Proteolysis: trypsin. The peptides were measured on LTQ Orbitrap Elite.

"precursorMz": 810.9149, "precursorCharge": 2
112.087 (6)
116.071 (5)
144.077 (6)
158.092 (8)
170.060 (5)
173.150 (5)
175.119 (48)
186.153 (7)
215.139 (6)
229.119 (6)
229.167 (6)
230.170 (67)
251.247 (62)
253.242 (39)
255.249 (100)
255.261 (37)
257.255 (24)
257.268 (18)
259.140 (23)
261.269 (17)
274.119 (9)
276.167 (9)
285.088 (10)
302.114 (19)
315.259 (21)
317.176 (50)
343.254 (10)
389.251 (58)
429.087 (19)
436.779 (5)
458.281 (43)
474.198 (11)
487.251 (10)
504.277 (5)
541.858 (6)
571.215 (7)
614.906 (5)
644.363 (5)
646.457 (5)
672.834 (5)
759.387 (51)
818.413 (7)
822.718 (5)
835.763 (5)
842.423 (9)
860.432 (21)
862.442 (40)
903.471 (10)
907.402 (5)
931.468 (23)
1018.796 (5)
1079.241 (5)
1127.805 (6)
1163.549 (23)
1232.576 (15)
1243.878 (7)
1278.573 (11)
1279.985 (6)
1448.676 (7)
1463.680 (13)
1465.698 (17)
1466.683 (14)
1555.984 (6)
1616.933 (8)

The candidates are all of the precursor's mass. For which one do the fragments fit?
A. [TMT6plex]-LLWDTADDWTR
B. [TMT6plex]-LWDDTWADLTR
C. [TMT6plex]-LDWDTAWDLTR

Final answer: C, [TMT6plex]-LDWDTAWDLTR.

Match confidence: 0.99
Peak identities:
* 112.087 = R-NH3 immonium
* 158.092 = y1-NH3+
* 175.119 = y1+
* 230.170 = intact tag
* 259.140 = y2-NH3+
* 276.167 = y2+
* 315.259 = a1+
* 343.254 = b1+
* 389.251 = y3+
* 458.281 = b2+
* 474.198 = internal-WDTA
* 487.251 = y4-NH3+
* 504.277 = y4+
* 644.363 = b3+
* 759.387 = b4+
* 842.423 = b5-H2O+
* 860.432 = b5+
* 862.442 = y7+
* 903.471 = a6+
* 931.468 = b6+
* 1163.549 = y9+
* 1232.576 = b8+
* 1278.573 = y10+